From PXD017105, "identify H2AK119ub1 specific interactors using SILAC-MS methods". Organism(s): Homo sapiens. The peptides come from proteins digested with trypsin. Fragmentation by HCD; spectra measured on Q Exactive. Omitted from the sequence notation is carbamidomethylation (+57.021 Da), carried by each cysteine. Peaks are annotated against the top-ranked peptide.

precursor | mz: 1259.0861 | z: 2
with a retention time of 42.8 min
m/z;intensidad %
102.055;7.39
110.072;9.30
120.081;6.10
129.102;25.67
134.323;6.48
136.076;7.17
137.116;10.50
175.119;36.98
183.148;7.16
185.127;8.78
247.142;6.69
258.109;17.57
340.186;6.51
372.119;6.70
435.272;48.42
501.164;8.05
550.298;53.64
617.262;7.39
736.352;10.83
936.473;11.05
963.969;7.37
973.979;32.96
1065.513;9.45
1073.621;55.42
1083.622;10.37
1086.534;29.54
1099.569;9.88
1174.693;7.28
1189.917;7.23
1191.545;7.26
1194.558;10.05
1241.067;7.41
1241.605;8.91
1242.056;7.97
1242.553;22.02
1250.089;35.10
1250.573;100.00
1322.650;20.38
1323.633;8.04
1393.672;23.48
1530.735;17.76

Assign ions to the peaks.
imm. E at 102.055; imm. H at 110.072; imm. F at 120.081; y1 at 175.119; internal-LA at 185.127; b2 at 258.109; b3-NH3 at 372.119; y3 at 435.272; b4-NH3 at 501.164; y4 at 550.298; b5 at 617.262; y6 at 736.352; y8 at 936.473; y9 at 1065.513; y10 at 1194.558; precursor-H2O++ at 1250.089; precursor-NH3++ at 1250.573; y11 at 1322.650; b11 at 1323.633; y12 at 1393.672; y13 at 1530.735

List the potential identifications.
QEMEVQNQHAKEESLADDLFR
Probability: 0.99

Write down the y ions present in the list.
y1, y3, y4, y6, y8, y9, y10, y11, y12 and y13.

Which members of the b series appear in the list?
b2, b5 and b11.